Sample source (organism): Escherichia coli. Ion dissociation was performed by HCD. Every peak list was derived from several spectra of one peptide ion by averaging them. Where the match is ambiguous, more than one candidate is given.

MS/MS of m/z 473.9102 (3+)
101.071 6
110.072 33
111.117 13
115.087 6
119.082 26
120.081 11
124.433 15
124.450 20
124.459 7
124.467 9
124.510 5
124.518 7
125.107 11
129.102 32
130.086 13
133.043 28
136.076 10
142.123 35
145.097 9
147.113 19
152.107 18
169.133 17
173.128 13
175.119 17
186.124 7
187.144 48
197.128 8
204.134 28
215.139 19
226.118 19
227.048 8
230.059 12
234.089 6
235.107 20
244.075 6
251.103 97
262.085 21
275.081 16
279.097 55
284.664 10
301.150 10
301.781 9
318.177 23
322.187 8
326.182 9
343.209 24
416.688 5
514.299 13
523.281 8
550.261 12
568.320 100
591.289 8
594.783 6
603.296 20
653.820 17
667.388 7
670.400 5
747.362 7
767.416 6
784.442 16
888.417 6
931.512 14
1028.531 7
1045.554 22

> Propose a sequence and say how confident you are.
LTC[Carbamidomethyl]NFNRPVNGK
Estimated probability: 99%
Other contenders: -

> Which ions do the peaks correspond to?
a2 187.144, y1-H2O 129.102, y2 204.134, immonium C(cam) 133.043, y3 318.177, y9 1045.554, y10^2 603.296, b2 215.139, y1 147.113, y11^2 653.820, y7 784.442, y8 931.512, y1-NH3 130.086, y5 514.299, immonium F 120.081, y3-NH3 301.150, b2-H2O 197.128, y9^2 523.281, y2-H2O 186.124, y9-NH3 1028.531, y10-NH3^2 594.783, y7-NH3 767.416, b7-H2O 888.417, y6 670.400

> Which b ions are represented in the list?
b2.